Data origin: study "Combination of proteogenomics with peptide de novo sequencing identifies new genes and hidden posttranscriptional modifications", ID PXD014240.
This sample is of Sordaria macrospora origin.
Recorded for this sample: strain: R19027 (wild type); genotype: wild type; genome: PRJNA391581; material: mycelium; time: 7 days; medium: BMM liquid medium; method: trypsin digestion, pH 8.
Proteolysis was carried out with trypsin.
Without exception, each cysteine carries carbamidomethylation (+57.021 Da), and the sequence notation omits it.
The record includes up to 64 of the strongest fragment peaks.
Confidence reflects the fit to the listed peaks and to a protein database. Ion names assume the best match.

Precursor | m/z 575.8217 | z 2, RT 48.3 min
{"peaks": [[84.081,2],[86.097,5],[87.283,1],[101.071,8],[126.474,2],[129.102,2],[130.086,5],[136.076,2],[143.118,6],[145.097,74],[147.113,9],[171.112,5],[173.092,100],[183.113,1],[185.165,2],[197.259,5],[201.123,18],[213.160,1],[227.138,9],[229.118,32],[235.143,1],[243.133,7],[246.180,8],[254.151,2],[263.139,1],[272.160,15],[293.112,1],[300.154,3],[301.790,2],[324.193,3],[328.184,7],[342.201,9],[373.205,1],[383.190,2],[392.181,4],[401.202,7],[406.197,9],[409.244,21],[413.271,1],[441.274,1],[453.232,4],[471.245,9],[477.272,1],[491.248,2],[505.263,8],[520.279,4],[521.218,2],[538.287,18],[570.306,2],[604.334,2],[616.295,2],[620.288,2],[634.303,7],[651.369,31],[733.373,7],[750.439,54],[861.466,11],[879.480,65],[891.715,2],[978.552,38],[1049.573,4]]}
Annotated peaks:
m/z 147.11: y1
m/z 246.18: y2
m/z 409.24: y3
m/z 538.29: y4
m/z 651.37: y5
m/z 750.44: y6
m/z 879.48: y7
m/z 978.55: y8
m/z 173.09: b2
m/z 272.16: b3
m/z 401.20: b4
m/z 129.10: y1-H2O
m/z 130.09: y1-NH3
m/z 520.28: y4-H2O
m/z 861.47: y7-H2O
m/z 254.15: b3-H2O
m/z 383.19: b4-H2O
m/z 145.10: a2
m/z 373.21: a4
m/z 143.12: AV-CO internal
m/z 171.11: AV internal
m/z 185.17: VI-CO internal
m/z 201.12: VE-CO internal
m/z 213.16: VI internal
m/z 229.12: VE internal
m/z 235.14: YV-CO internal
m/z 243.13: IE internal
m/z 263.14: YV internal
m/z 293.11: EY internal
m/z 300.15: AVE internal
m/z 324.19: EVI-H2O internal
m/z 328.18: VEV internal
m/z 342.20: EVI internal
m/z 392.18: EYV internal
m/z 406.20: IEY internal
m/z 471.25: EVIE internal
m/z 505.26: VIEY internal
m/z 84.08: immonium K-NH3
m/z 86.10: immonium L/I
m/z 136.08: immonium Y
First choice: TAVEVIEYVK
Reliability: 99%
Molecular formula: C53H87N11O17 | Monoisotopic mass: 1149.6281 Da | Share of listed intensity explained: 90% | Backbone bonds with an ion: 8 of 9 | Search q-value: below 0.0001 | Protein: homocitrate synthase (SMACR_00737, A0A8S8ZY16) | Organism: Sordaria macrospora | Observed mass: 1149.629 Da